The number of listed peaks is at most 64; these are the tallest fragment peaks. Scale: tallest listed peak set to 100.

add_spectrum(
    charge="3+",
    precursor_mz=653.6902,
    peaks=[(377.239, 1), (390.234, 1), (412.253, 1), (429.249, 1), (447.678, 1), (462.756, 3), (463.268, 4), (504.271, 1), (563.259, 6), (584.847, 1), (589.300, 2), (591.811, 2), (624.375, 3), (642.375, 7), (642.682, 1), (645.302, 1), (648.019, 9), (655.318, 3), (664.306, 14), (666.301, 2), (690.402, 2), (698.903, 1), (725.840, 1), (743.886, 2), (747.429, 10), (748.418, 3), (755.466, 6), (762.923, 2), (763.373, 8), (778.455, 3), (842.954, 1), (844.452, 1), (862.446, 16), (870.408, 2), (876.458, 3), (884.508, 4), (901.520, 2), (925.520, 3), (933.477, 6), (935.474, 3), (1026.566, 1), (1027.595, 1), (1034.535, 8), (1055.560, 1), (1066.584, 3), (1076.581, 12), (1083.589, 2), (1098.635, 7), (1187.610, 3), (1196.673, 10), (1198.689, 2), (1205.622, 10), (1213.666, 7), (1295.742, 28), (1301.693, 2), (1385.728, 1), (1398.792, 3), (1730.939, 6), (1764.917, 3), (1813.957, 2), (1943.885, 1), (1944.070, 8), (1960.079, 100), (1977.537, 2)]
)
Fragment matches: 563.26 [y4], 664.31 [y5], 763.37 [y6], 876.46 [y7], 933.48 [y8], 1034.54 [y9], 778.46 [b6], 925.52 [b7], 463.27 [b7²⁺], 1026.57 [b8], 1083.59 [b9], 1196.67 [b10], 1295.74 [b11], 698.90 [b12²⁺], 762.92 [b13²⁺]
Potential peptides: {"RPNK(lac)PLFTGLVTQC(cam)QK": "80%"}
Measured neutral mass: 1958.049 Da

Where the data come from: Sample origin: Mus musculus. Experimental condition: material: kidney. The proteins were cleaved with trypsin. Data were collected on timsTOF Pro. Multiply charged fragments may be listed at their singly charged m/z, since the data were charge-deconvoluted.